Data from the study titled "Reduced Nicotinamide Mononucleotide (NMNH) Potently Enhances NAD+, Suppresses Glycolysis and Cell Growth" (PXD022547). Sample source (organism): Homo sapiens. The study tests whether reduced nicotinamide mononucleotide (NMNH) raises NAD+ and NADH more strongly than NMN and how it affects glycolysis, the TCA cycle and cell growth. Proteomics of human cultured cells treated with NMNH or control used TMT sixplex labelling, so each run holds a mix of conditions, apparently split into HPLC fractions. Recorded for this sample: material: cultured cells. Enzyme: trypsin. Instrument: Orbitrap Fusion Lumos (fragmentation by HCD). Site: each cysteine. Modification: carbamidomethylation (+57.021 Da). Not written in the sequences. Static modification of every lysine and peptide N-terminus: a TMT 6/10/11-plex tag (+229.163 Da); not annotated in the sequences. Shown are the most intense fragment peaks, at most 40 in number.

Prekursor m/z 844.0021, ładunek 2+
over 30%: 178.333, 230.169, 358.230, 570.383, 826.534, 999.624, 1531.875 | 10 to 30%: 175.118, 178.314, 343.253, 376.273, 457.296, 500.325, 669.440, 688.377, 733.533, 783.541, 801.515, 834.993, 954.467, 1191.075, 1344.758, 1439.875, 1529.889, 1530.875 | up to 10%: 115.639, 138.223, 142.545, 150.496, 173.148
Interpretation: ITEDHEKK
Probability: 0.95
Modified residues: only the fixed ones
Theoretical neutral mass: 1685.9921 Da
Mass error: -1.4 ppm
Matched intensity: 34%
Bonds covered: 4 of 7
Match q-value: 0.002
Protein's organism: Homo sapiens
Measured neutral mass: 1685.990 Da
Order not fixed by the main ion series: T2-D4, H5-E6
Peak identities:
| m/z | ion |
|---|---|
| 230.169 | intact tag |
| 343.253 | b1 |
| 376.273 | y1 |
| 500.325 | y4++ |
| 688.377 | b4 |
| 733.533 | y2 |
| 834.993 | p-H2O++ |
| 954.467 | b6 |
| 999.624 | y4 |
| 1344.758 | y7 |